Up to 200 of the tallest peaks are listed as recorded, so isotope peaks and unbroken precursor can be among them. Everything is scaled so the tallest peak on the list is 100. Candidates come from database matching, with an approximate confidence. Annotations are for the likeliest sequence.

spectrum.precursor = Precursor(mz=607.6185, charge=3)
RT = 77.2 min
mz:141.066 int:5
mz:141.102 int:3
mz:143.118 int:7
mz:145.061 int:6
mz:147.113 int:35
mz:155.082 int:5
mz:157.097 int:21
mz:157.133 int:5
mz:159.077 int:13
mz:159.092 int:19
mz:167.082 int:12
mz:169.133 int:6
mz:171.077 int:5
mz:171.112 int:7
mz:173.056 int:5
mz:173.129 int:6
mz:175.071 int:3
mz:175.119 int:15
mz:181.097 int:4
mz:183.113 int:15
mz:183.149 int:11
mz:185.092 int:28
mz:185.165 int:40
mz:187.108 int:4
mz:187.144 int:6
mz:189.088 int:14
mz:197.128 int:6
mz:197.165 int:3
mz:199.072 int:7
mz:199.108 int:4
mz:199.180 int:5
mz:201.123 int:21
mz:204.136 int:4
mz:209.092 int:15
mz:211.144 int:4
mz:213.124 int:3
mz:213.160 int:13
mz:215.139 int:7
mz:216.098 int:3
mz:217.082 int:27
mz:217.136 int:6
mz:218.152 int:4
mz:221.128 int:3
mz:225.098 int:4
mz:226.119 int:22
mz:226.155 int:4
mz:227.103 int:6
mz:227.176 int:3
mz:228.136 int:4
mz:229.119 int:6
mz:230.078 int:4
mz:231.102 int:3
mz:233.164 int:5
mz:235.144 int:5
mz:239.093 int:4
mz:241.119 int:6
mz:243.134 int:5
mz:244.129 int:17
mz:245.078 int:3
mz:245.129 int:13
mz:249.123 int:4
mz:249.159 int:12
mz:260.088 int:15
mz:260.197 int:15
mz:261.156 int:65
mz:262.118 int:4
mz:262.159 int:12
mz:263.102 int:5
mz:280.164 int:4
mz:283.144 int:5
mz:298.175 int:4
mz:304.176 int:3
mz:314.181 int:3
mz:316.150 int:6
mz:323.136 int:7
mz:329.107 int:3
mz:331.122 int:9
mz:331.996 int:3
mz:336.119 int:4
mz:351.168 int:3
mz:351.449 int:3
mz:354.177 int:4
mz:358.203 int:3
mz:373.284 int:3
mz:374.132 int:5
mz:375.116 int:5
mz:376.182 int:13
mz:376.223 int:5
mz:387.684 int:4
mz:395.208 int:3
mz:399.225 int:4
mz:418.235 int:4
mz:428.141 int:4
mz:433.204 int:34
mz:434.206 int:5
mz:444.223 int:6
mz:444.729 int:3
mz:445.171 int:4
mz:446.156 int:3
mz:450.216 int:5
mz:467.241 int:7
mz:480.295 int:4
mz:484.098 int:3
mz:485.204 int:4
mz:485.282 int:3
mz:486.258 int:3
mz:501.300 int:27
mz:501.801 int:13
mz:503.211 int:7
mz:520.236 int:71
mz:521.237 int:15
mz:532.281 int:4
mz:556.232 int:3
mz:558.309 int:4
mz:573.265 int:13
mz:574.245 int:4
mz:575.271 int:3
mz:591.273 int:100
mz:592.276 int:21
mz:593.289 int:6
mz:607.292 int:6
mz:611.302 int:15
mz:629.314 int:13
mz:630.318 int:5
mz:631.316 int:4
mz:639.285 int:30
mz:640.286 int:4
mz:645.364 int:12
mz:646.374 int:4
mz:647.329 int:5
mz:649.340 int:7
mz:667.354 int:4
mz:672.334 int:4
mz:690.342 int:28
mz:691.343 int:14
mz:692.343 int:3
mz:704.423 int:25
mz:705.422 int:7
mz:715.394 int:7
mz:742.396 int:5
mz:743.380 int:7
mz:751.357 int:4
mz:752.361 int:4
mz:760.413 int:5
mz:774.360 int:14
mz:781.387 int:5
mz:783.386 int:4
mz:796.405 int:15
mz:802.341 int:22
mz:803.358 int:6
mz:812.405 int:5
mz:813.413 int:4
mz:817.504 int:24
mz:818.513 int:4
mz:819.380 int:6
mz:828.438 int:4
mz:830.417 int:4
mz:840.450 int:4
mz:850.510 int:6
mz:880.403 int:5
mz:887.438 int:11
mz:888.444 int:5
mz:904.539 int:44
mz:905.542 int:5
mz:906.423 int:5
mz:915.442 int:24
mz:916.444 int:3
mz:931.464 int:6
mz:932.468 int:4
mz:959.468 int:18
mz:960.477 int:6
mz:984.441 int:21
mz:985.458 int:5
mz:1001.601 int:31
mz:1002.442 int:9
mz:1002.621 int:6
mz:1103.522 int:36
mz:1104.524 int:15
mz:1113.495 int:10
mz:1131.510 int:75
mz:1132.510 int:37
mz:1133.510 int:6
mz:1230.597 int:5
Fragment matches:
* 591.27 = y6
* 1131.51 = b9
* 520.24 = y5
* 261.16 = y2
* 1132.51 = b9 isotope
* 1103.52 = a9
* 147.11 = y1
* 433.20 = y4
* 639.29 = b5
* 690.34 = y7
* 217.08 = int. SE
* 915.44 = b7
* 592.28 = y6 isotope
* 201.12 = int. LS
* 244.13 = y2-NH3
* 260.09 = int. SGD
* 183.11 = int. LS-H2O
* 1104.52 = a9 isotope
* 521.24 = y5 isotope
* 691.34 = y7 isotope
* 189.09 = int. SE-CO
* 573.27 = y6-H2O
* 159.08 = int. AS
* 376.18 = y3
* 262.16 = y2 isotope
* 887.44 = a7
* 1113.50 = b9-H2O
* 503.21 = y5-NH3
* 143.12 = int. VA-CO
* 199.07 = int. SE-H2O
* 171.11 = int. VA
* 467.24 = int. YFR
* 1133.51 = b9 2nd isotope
* 316.15 = int. SEV
* 819.38 = y8
* 173.13 = int. LS-CO
* 145.06 = a2
* 229.12 = int. EV
* 906.42 = y9
* 374.13 = int. SGDN
* 888.44 = a7 isotope
* 434.21 = y4 isotope
* 141.07 = int. AS-H2O
* 173.06 = b2
* 640.29 = b5 isotope
* 672.33 = y7-H2O
* 336.12 = b3
* 230.08 = int. DN
* 574.25 = y6-NH3
* 692.34 = y7 2nd isotope
* 916.44 = b7 isotope
* 216.10 = int. ASG
* 304.18 = int. FR
Candidate sequences:
1. GDYFRYLSEVASGDNK, 0.99
Molecular formula: C80H117N21O28; Calculated mass: 1819.8377 Da; Error: -2.2 ppm; Share of listed intensity explained: 48%; Species: Equus caballus; Order not fixed by the main ion series: G1-D2, F4-R5, Y6-L7

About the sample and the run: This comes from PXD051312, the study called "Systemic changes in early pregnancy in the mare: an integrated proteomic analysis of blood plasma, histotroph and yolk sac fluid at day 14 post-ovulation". The biological material was derived from Equus caballus. The study examines systemic proteome changes in early equine pregnancy by comparing blood plasma from pregnant and non-pregnant Thoroughbred mares at day 14 after ovulation. Plasma results were aligned with proteomes of uterine fluid (histotroph) and conceptus yolk sac fluid from 14-day pregnant mares. Digestion protease: trypsin. Which fragmentation method? HCD.